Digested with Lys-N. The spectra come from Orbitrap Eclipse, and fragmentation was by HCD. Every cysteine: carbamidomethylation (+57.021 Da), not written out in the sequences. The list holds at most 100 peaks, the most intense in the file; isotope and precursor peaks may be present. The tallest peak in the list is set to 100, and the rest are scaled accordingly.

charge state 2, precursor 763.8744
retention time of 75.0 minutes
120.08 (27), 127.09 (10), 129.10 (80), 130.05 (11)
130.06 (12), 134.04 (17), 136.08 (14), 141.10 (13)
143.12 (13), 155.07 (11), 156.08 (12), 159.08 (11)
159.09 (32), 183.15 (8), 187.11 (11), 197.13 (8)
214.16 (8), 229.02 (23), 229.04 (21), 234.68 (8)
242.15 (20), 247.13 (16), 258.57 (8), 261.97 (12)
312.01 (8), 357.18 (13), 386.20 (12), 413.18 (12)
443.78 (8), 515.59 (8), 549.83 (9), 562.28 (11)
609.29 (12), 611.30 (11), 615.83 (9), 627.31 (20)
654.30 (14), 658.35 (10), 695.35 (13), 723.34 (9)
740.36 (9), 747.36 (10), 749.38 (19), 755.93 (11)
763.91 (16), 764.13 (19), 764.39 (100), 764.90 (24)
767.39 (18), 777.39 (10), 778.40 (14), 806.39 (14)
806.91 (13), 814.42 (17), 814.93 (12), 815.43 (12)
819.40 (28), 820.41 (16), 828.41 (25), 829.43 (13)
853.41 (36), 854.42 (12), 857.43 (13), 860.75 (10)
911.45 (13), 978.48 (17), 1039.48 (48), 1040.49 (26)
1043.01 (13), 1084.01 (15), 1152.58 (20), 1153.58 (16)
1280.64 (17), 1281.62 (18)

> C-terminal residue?
Aspartate, symbol D.

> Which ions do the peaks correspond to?
m/z 134.04: y1 +D
m/z 247.13: y2 +L
m/z 386.20: b3 +KEQ
m/z 627.31: b6 +PGS
m/z 853.41: b8 +PE
m/z 1039.48: b9 +W
m/z 1152.58: b10 +I
m/z 1280.64: b11 +Q
m/z 357.18: y3-H2O
m/z 609.29: b6-H2O
m/z 413.18: internal PEW
m/z 159.09: imm(W)
m/z 1040.49: b9+i
m/z 1153.58: b10+i

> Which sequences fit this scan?
KEQPGSPEWIQLD, almost certain, 99%

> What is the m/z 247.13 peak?
At m/z 247.13 the ion is y2, which denotes the last 2 residues (LD), charge 1+.

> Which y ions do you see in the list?
y1 and y2.